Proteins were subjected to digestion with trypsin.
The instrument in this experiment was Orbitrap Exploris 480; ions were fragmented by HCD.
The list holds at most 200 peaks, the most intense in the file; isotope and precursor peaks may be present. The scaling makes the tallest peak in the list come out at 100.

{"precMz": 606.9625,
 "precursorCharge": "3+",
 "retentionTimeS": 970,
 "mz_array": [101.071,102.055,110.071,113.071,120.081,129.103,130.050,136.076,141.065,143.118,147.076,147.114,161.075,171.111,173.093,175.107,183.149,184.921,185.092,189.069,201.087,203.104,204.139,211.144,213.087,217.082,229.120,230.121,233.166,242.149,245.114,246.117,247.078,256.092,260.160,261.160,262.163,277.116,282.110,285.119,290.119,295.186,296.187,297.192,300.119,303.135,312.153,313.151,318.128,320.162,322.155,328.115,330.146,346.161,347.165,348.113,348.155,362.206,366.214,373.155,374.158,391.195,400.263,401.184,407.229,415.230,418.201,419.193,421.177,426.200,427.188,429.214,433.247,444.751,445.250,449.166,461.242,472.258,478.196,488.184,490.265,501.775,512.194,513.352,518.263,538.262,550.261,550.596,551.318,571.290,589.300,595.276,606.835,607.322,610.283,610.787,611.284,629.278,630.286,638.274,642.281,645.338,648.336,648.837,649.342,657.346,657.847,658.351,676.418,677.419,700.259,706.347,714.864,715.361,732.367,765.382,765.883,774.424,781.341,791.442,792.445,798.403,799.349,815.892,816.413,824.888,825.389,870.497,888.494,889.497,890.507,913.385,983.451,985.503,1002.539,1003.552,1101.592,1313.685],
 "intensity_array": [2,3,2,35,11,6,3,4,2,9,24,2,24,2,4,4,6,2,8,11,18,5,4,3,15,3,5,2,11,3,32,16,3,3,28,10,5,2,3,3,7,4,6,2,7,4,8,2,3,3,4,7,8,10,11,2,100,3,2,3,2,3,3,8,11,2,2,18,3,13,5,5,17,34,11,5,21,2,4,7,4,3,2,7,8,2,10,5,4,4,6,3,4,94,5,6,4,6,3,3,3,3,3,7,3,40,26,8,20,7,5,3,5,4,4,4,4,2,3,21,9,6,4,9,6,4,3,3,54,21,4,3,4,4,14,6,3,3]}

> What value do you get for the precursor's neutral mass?
1817.866 Da; that is (m/z − 1.00728) times 3.

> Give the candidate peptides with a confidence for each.
GMTTDPDVNPN[+0.9840]YIRPK, very strong

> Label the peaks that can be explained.
147.114 -> y1; 400.263 -> y3; 513.352 -> y4; 676.418 -> y5; 791.442 -> y6; 888.494 -> y7; 444.751 -> y7^2; 1002.539 -> y8; 501.775 -> y8^2; 1101.592 -> y9; 1313.685 -> y11; 657.346 -> y11^2; 714.864 -> y12^2; 765.382 -> y13^2; 189.069 -> b2; 290.119 -> b3; 129.103 -> y1-18; 774.424 -> y6-17; 985.503 -> y8-17; 648.336 -> y11-18^2; 648.837 -> y11-17^2; 706.347 -> y12-17^2; 373.155 -> b4-18; 488.184 -> b5-18; 700.259 -> b7-18; 913.385 -> b9-18; 161.075 -> a2; 300.119 -> int TTD-18; 312.153 -> int PDV; 318.128 -> int TTD; 328.115 -> int DPD; 426.200 -> int PDVN; 638.274 -> int PDVNPN[+0.9840]; 645.338 -> int PN[+0.9840]YIR; 136.076 -> immonium Y; 445.250 -> y7^2 iso1; 649.342 -> y11-17^2 iso1; 657.847 -> y11^2 iso1; 658.351 -> y11^2 iso2; 677.419 -> y5 iso1; 715.361 -> y12^2 iso1; 765.883 -> y13^2 iso1; 792.445 -> y6 iso1; 889.497 -> y7 iso1; 890.507 -> y7 iso2

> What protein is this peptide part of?
Adenylylsulfate reductase subunit A (SAMN02745219_03058, A0A1M6L506, Desulfofundulus thermosubterraneus), residues 487 to 502.

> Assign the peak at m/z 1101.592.
Assignment for m/z 1101.592: y9, i.e. the last 9 residues (VNPNYIRPK), charge 1+.

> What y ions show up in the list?
y1, y3, y4, y5, y6, y7, y8, y9, y11, y12 and y13.